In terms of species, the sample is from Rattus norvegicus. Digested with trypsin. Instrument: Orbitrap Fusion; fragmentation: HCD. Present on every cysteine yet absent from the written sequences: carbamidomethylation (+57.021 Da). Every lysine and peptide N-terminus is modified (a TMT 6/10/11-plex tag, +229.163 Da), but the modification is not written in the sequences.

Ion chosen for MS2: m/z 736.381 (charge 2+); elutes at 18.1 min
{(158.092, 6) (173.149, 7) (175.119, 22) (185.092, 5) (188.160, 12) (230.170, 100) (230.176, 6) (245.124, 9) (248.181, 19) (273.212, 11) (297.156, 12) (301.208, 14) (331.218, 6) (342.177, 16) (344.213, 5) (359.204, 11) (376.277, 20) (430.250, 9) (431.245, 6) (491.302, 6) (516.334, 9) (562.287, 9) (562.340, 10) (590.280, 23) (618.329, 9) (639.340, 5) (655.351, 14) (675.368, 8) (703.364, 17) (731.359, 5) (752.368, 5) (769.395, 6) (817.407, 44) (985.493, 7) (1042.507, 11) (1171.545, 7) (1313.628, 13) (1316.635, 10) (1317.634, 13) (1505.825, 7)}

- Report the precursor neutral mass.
  With 1.00728 as the proton mass, (m/z − 1.00728) × 2 = 1470.747 Da.

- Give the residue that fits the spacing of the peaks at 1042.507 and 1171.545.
  gap=129.038; residue=glutamate (E); residue mass=129.043

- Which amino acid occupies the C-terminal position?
  R (arginine).

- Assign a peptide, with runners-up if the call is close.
  AECLNPAQPSR - 0.99

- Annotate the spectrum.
  158.092 -> y1-NH3, 175.119 -> y1, 185.092 -> PS internal, 230.170 -> whole tag, 245.124 -> y2-NH3, 273.212 -> a1, 297.156 -> PAQ internal, 301.208 -> b1, 342.177 -> y3-NH3, 359.204 -> y3, 430.250 -> b2, 562.287 -> a3, 590.280 -> b3, 655.351 -> y6, 675.368 -> a4, 703.364 -> b4, 752.368 -> y7-NH3, 769.395 -> y7, 817.407 -> b5, 985.493 -> b7, 1042.507 -> y9, 1171.545 -> y10

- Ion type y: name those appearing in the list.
  y1, y3, y6, y7, y9 and y10.